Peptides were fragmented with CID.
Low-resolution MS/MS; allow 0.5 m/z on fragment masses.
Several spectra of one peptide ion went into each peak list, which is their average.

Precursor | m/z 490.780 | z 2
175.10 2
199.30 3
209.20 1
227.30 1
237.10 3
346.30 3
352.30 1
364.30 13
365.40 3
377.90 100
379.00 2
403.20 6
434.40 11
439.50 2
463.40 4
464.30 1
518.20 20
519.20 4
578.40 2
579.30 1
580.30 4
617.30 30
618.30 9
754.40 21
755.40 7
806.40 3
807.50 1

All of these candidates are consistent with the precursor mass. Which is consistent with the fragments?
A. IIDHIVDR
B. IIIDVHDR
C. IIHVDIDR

Answer: C

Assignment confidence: 99%
What each peak is: y6++ at 377.90 | y5 at 617.30 | y6 at 754.40 | y4 at 518.20 | b3 at 364.30 | y7++ at 434.40 | y5 13C at 618.30 | y6 13C at 755.40 | y3 at 403.20 | b4 at 463.40 | y4 13C at 519.20 | b7 at 806.40 | a2 at 199.30 | b3-H2O at 346.30 | b3 13C at 365.40 | b5 at 578.40 | y1 at 175.10 | b4 13C at 464.30 | b5 13C at 579.30 | b7 13C at 807.50